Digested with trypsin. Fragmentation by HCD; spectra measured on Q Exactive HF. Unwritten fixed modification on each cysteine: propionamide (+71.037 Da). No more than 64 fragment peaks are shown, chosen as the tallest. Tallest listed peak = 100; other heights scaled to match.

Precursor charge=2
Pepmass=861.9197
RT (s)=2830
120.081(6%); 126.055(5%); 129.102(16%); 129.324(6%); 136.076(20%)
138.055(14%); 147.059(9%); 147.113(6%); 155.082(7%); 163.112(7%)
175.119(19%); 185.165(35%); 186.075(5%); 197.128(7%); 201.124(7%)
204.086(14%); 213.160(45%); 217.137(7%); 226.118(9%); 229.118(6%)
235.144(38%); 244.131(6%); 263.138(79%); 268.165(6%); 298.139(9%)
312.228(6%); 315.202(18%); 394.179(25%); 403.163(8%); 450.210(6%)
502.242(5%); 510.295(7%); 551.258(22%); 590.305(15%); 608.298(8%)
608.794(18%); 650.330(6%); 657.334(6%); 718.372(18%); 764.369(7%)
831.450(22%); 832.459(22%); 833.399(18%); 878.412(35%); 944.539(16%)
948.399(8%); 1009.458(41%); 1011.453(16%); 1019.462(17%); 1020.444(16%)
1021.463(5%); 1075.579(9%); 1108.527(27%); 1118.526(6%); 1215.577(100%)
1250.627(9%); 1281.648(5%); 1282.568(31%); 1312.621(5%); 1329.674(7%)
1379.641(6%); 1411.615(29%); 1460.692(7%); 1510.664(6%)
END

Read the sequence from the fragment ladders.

Precursor m/z = 861.9197, charge = 2+, neutral mass = 1721.825 Da.

y series, C-terminal residue first, counted from water plus a proton (19.018):
y1 175.119: +156.101 = R
y3 450.210: +275.091 = a gap that may be C(+71.04) + T, or M(+15.99) + Q (this step gives no order)
y4 551.258: +101.048 = T
y5 650.330: +99.072 = V
y6 764.369: +114.039 = N
y7 878.412: +114.043 = N
y8 1009.458: +131.046 = M
y9 1108.527: +99.069 = V
y10 1282.568: +174.041 = C(+71.04)
y11 1411.615: +129.047 = E
y12 1510.664: +99.049 = V
Last y -> MH+ (whole peptide): 212.17 = a gap that may be L/I + V (this step gives no order)

b series read N-terminus first; origin at a proton (1.007):
b2 213.160: +212.153 = a gap that may be L/I + V (this step gives no order)
b3 312.228: +99.068 = V

So far the sequence reads <212.153>VECVMNNVT<275.091>R, with masses in place of the unread parts.

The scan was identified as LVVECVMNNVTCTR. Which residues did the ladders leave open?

LV weighs 212.152, for the gap of 212.153.
C[+71.0371]T weighs 275.094, for the gap of 275.091.
The whole peptide comes to 1721.826 Da, against 1721.825 measured.

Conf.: 99%
Ion assignments:
mz,ion
175.119,y1
185.165,a2
213.160,b2
312.228,b3
403.163,int. VEC
450.210,y3
551.258,y4
650.330,y5
764.369,y6
878.412,y7
1009.458,y8
1108.527,y9
1282.568,y10
1411.615,y11
1510.664,y12
Probable co-eluting peptide: VSGVECMIIANDATVK/2 at m/z 860.93, with y1 147.113, b3 244.131, y7 718.372, y8 831.450, y9 944.539, y10 1075.579